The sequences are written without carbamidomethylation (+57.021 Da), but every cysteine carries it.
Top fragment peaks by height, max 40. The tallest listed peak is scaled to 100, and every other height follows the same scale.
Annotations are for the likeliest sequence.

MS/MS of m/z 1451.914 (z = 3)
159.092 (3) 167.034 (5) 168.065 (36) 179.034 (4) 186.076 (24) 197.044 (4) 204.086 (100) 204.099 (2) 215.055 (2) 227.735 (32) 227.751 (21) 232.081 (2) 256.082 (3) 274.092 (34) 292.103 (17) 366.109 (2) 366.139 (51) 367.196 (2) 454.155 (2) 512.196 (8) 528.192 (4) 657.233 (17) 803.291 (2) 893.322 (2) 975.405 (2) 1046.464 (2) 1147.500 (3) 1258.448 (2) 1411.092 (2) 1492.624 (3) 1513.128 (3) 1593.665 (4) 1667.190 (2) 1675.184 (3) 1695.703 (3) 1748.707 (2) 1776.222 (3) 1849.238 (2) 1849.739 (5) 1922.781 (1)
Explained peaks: no assignments
Peptide: no reliable match
Precursor neutral mass: 4352.720 Da

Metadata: The digestion used trypsin. Fragmented using HCD.